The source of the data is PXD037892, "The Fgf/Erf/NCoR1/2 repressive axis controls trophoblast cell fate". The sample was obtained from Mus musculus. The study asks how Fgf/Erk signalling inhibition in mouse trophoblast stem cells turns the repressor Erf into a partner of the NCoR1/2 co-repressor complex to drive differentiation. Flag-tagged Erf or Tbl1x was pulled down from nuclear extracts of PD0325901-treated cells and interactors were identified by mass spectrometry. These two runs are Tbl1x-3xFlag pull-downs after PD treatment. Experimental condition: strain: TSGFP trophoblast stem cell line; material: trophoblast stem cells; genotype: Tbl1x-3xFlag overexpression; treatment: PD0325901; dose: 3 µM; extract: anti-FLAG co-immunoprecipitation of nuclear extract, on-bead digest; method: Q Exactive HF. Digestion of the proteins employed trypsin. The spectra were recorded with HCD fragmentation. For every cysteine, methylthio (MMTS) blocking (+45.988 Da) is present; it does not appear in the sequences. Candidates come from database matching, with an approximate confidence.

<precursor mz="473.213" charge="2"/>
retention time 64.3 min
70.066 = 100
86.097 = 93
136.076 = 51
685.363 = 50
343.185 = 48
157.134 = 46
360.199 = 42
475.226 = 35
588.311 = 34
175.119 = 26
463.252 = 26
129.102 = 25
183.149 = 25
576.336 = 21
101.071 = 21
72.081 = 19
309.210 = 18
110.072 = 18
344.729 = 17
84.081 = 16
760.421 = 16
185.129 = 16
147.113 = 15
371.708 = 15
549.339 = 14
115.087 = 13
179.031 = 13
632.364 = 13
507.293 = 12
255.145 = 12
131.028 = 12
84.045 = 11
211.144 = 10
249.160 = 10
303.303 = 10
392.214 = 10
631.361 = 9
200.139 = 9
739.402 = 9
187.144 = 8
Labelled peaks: 147.113: y1 +K, 392.214: y4 +TGS, 463.252: y5 +A, 576.336: y6 +L, 739.402: y7 +Y, 129.102: y1-H2O, 179.031: a2, 84.081: imm K-NH3, 86.097: imm L/I, 136.076: imm Y
Plausible peptides: {"GCYLATGSK": 0.99}
Modified residues: only the fixed ones; Formula: C39H64N10O13S2; Calculated mass: 944.4096 Da; Intensity explained: 29%; Cleavages seen: 5 of 8; Protein: Gem-associated protein 5 (Gemin5, Q8BX17); Neutral mass: 944.411 Da; Stretches of unproven order: G1-C2, T6-S8